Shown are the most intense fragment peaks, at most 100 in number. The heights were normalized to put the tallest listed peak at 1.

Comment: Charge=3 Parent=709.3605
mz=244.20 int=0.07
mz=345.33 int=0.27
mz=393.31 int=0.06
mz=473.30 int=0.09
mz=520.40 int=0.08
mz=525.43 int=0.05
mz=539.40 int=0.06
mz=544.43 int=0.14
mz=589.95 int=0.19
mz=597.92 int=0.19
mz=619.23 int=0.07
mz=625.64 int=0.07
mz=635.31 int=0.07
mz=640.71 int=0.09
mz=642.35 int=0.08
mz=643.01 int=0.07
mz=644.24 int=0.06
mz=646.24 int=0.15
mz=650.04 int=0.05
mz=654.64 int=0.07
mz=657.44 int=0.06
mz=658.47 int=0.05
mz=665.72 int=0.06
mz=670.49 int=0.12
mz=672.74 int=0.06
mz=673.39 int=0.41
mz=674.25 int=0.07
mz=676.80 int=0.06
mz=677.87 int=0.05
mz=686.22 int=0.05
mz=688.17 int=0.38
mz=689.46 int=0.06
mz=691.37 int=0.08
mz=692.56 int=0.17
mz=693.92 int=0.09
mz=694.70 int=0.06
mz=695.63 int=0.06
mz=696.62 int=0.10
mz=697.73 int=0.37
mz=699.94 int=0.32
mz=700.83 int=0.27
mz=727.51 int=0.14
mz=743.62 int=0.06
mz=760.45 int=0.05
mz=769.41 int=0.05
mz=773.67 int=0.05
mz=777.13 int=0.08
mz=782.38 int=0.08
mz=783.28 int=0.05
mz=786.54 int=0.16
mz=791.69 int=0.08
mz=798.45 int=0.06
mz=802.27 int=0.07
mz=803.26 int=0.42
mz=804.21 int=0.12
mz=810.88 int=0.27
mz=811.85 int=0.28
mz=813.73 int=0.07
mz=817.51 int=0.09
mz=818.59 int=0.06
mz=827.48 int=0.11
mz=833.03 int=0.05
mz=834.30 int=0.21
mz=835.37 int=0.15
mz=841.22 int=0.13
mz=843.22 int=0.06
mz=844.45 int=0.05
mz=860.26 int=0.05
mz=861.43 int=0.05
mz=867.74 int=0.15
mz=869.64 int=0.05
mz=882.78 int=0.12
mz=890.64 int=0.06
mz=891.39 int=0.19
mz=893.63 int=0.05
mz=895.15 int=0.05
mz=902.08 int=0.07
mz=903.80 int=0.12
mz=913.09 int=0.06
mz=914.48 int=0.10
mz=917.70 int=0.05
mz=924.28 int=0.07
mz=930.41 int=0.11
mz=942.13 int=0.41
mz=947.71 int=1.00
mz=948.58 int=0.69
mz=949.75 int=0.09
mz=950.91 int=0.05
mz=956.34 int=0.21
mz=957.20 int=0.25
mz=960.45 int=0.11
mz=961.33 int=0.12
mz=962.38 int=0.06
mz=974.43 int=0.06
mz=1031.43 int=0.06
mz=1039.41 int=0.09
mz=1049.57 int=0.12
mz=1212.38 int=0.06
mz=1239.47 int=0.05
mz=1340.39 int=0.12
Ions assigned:
244.20	y2
345.33	y3
473.30	y4
544.43	y5
673.39	y6
786.54	y7
914.48	y8
539.40	y9 2+
589.95	y10 2+
1049.57	b9
525.43	b9 2+
727.51	b12 2+
827.48	b14 2+
891.39	b15 2+
942.13	b16 2+
947.71	y16-H2O 2+
670.49	b6-H2O
817.51	b7-H2O
597.92	b10-H2O 2+
674.25	y6 13C
818.59	b7-H2O 13C
Possible peptides:
1. TLDETQFITYQIEAQTPK (0.99)
Monoisotopic mass: 2125.0579 Da
Cleavages seen: 9 of 17

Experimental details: The study's record names Bathymodiolus thermophilus and Bathymodiolus azoricus. Conditions of this sample: material: gill tissue. Proteolytic enzyme: trypsin. Fragment masses are of low resolution, good to about 0.5 m/z.